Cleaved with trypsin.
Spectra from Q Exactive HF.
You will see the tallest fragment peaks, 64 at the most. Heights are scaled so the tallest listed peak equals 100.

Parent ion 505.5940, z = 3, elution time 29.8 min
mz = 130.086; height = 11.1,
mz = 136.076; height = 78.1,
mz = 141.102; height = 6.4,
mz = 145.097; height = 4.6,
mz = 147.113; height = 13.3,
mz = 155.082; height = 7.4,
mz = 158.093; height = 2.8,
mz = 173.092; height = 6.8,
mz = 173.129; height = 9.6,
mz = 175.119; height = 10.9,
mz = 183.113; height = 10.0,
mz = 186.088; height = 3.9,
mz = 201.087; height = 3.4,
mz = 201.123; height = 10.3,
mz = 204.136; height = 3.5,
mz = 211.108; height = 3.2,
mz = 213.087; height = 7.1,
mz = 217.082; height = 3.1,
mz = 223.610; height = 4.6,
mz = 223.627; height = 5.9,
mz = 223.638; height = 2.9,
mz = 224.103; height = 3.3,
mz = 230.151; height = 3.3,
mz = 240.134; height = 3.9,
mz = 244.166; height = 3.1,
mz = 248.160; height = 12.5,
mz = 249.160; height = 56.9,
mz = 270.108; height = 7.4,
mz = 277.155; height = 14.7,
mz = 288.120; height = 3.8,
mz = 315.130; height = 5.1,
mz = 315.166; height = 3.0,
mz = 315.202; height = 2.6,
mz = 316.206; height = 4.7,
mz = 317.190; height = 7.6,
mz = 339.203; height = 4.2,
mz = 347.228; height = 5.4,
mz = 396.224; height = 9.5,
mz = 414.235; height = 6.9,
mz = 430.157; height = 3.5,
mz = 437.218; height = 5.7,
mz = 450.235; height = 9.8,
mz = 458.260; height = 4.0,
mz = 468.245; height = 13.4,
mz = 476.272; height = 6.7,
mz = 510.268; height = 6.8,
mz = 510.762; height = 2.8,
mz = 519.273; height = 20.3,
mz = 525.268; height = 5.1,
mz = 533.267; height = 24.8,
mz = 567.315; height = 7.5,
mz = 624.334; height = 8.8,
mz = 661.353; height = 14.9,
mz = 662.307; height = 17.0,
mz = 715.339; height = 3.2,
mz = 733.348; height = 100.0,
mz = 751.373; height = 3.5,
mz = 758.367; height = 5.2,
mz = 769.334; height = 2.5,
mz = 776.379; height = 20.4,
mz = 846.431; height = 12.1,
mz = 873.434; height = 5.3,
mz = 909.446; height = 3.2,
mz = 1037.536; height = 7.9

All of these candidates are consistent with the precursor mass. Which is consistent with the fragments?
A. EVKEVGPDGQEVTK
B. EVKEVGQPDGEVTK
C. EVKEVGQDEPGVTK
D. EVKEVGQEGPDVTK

A, EVKEVGPDGQEVTK. Series b and y, matched ions: 8 for A, 6 for B, 5 for C and 6 for D.

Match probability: 99%
Fragment ions: y1-17 (130.086), y1 (147.113), a2 (201.123), b2-18 (211.108), y2-18 (230.151), y2 (248.160), int(GPD) (270.108), int(GQE) (315.130), b3-18 (339.203), y3 (347.228), int(KEVG) (414.235), int(DGQE) (430.157), y8^2+ (437.218), y4-18 (458.260), b4-18 (468.245), y4 (476.272), b5-18 (567.315), b6-18 (624.334), y6 (661.353), y7-18 (758.367), y7 (776.379), y8 (873.434)